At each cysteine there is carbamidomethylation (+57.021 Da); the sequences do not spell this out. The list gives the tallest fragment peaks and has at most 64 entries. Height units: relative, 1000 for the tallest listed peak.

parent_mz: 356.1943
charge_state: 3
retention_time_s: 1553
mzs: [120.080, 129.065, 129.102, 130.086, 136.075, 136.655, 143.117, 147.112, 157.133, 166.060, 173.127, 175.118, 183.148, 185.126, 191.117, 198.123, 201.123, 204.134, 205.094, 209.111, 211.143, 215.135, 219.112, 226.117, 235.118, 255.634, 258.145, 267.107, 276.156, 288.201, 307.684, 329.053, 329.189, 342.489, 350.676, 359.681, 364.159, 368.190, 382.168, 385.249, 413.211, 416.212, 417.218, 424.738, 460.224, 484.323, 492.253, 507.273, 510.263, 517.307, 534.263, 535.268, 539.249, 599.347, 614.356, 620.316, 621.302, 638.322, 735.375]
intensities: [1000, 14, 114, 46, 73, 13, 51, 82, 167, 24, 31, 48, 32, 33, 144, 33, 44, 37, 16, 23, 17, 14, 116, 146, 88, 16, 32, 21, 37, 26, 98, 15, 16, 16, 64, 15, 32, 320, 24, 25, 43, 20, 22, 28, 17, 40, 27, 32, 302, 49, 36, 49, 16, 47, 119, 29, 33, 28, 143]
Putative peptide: FALPQPHEK - firm, 99%
Modified residues: none
Calculated mass: 1065.5607 Da
Precursor error: +0.3 ppm
Bond coverage: 7 of 8
Protein's organism: Caenorhabditis elegans
Measured neutral mass: 1065.561 Da
Order not fixed by the main ion series: F1-A2
Marked peaks: immonium F 120.080, y1-H2O+ 129.102, y1-NH3+ 130.086, y1+ 147.112, int. AL-CO 157.133, int. LP-CO 183.148, int. AL 185.126, a2+ 191.117, int. PQ-CO 198.123, int. LP 211.143, b2+ 219.112, int. PQ 226.117, int. PH 235.118, y4++ 255.634, y2-H2O+ 258.145, int. HE 267.107, y2+ 276.156, y6-NH3++ 359.681, int. PHE 364.159, y6++ 368.190, y3+ 413.211, int. PQPH 460.224, y4-H2O+ 492.253, y4+ 510.263, y5-H2O+ 620.316, y5+ 638.322, y6+ 735.375

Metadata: Taxonomy: Caenorhabditis elegans. Sample details: material: embryos; treatment: heat stress (26 °C); extract: GFP-Trap immunoprecipitation. Cleaved with trypsin. Instrument = Orbitrap Exploris 480; fragmentation = HCD.